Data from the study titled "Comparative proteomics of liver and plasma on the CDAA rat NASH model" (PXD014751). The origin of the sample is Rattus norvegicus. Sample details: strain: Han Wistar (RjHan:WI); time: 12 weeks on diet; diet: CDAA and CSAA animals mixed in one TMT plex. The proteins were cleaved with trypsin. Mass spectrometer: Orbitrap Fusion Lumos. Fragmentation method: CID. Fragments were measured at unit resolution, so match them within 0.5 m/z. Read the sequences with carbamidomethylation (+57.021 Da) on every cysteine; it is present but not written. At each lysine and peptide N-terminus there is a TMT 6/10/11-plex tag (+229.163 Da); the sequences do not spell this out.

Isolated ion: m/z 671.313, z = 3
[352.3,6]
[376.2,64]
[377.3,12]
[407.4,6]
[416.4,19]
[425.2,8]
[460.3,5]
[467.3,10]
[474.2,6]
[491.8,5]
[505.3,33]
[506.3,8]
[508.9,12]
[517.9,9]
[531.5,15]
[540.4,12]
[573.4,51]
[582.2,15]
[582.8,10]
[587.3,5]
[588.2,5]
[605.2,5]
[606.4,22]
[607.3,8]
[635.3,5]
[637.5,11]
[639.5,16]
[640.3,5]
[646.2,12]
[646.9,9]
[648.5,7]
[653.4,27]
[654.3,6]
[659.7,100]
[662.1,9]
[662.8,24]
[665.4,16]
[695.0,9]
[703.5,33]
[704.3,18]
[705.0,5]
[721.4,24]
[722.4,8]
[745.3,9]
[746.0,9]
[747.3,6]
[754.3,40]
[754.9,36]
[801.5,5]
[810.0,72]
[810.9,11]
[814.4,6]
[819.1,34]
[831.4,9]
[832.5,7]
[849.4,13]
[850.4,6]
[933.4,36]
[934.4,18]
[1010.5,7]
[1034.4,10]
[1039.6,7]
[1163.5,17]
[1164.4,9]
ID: QDNCGETEQDTEK (99%)
Mods: only the fixed ones; Formula: C74[13C]8H132N20[15N]2O34S; Theoretical neutral mass: 2010.9206 Da; Backbone bonds with an ion: 9 of 12; Protein match: Endonuclease domain containing 1 (Endod1, D3ZIP8); Organism: Rattus norvegicus; Precursor neutral mass: 2010.917 Da; Specificity: one end was not made by the enzyme
Matched peaks: 376.2 -> y1+ | 377.3 -> y1+ isotope | 425.2 -> y5++ | 467.3 -> b6++ | 505.3 -> y2+ | 506.3 -> y2+ isotope | 508.9 -> b7-H2O++ | 517.9 -> b7++ | 540.4 -> y7++ | 573.4 -> b8-H2O++ | 582.2 -> b8++ | 587.3 -> b3+ | 606.4 -> y3+ | 607.3 -> y3+ isotope | 637.5 -> b9-H2O++ | 646.2 -> b9++ | 665.4 -> p-H2O+++ | 721.4 -> y4+ | 722.4 -> y4+ isotope | 745.3 -> b11-H2O++ | 747.3 -> b4+ | 754.3 -> b11++ | 810.0 -> b12-H2O++ | 819.1 -> b12++ | 831.4 -> y5-H2O+ | 849.4 -> y5+ | 850.4 -> y5+ isotope | 933.4 -> b6+ | 934.4 -> b6+ isotope | 1034.4 -> b7+ | 1163.5 -> b8+ | 1164.4 -> b8+ isotope